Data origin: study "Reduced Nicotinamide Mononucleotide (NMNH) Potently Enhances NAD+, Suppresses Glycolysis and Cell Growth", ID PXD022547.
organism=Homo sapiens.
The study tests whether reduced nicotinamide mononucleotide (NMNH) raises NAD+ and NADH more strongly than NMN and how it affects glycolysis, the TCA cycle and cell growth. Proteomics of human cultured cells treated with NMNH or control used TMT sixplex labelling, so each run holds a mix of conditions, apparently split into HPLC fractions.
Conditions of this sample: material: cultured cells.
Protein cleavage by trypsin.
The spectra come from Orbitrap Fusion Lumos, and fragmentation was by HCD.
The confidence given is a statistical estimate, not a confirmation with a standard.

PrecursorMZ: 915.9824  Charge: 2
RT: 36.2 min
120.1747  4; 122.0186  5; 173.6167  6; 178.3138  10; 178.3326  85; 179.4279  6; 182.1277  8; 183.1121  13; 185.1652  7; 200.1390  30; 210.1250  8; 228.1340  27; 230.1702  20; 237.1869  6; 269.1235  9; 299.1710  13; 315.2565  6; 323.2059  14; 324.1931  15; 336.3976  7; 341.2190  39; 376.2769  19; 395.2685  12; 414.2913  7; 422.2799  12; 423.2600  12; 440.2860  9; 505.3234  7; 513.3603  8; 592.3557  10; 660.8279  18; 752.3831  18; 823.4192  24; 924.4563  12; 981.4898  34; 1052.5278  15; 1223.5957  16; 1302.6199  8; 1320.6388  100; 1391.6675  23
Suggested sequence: QVLVAPGNAGTAC[Carbamidomethyl]SEK[TMT6plex] (0.99)
Elemental formula: C74[13C]4H132N21[15N]O26S; Theoretical neutral mass: 1829.9508 Da; Error: -0.3 ppm; Intensity explained: 71%; Backbone bonds with an ion: 13 of 15; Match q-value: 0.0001; Protein: Trifunctional purine biosynthetic protein adenosine-3 (GART, P22102); Protein positions: 29-44; Protein's organism: Homo sapiens
Fragment annotation:
200.14 a2
210.13 b2-18
228.13 b2
230.17 whole tag
269.12 internal PGN
323.21 b3-18
324.19 b3-17
341.22 b3
376.28 y1
422.28 b4-18
423.26 b4-17
440.29 b4
505.32 y2
592.36 y3
660.83 y11^2
752.38 y4
823.42 y5
924.46 y6
981.49 y7
1052.53 y8
1223.60 y10
1302.62 y11-18
1320.64 y11
1391.67 y12